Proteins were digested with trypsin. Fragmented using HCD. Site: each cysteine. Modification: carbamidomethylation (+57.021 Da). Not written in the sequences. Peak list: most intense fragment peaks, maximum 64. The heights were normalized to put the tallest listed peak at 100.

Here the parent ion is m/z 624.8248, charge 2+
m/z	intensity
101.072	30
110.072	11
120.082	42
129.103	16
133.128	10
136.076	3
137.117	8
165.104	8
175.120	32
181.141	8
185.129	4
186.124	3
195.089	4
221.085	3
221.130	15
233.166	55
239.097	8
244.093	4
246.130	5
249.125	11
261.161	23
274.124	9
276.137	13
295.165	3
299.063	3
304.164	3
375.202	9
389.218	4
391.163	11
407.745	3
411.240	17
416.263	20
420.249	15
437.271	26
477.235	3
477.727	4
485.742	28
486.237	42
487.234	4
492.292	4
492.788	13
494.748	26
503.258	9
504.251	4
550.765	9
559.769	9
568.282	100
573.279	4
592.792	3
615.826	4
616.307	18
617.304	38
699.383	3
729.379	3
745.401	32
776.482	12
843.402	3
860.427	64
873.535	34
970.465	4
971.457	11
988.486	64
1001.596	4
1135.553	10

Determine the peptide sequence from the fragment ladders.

The precursor's neutral mass is 1247.635 Da, given m/z 624.8248 and charge 2+.

y ladder from the C-terminus, baseline water + proton = 19.018:
y1 175.120: +156.102 = R
y2 304.164: +129.044 = E
y3 375.202: +71.038 = A
y4 503.258: +128.056 = Q
y5 617.304: +114.046 = N
y6 745.401: +128.097 = K
y7 860.427: +115.026 = D
y8 988.486: +128.059 = Q
y9 1135.553: +147.067 = F
Whole peptide (MH+) minus the last y ion: 113.09 = L/I

From a start of one proton (1.007), the b ions read from the N-terminal end:
b2 261.161: +260.154 = a gap consistent with F + L/I
b3 389.218: +128.057 = Q
b4 504.251: +115.033 = D

The assignment is IFQDKNQAER, and calculation gives its mass as 1247.626 Da. These steps cannot tell L from I.

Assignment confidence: very strong, 99%
Fragment assignments: 101.072 (immonium Q), 120.082 (immonium F), 175.120 (y1), 233.166 (a2), 244.093 (QD internal), 261.161 (b2), 276.137 (FQ internal), 304.164 (y2), 375.202 (y3), 389.218 (b3), 391.163 (FQD internal), 485.742 (y8-H2O^2), 486.237 (b4-H2O), 494.748 (y8^2), 503.258 (y4), 504.251 (b4), 559.769 (y9-NH3^2), 568.282 (y9^2), 616.307 (precursor-NH3^2), 617.304 (y5), 745.401 (y6), 843.402 (y7-NH3), 860.427 (y7), 971.457 (y8-NH3), 988.486 (y8), 1135.553 (y9)